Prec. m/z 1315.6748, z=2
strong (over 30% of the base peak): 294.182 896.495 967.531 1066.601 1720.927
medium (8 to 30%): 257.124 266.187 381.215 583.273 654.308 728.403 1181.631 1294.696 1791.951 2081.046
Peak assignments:
728.403 → y8
896.495 → y10 +PA
967.531 → y11 +A
1066.601 → y12 +V
1181.631 → y13 +D
1720.927 → y18
1791.951 → y19 +A
2081.046 → y22 +SSD
257.124 → b2 +QQ
294.182 → internal-PPV
381.215 → internal-PPVS
583.273 → internal-PPVSSD
Suggested sequence: QQPPVSSDAPTEVLDVAPAPAAASVGR
Confidence in the match: high
Monoisotopic mass: 2629.3348 Da | Error: +0.1 ppm | Backbone bonds with an ion: 9 of 26 | Protein: FHA domain-containing protein (MLI01_16200, A0A4Y4B4H0) | Residues: 274-300 | Observed mass: 2629.335 Da | Order not shown by the fragments: P3-V5, S6-D8, P10-L14, P18-A19, P20-R27

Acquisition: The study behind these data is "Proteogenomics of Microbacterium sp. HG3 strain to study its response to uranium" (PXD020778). Sample origin: Microbacterium sp. Sample details: strain: HG3. Peptides were generated by digestion with trypsin. The experiment used Q Exactive HF as its mass spectrometer.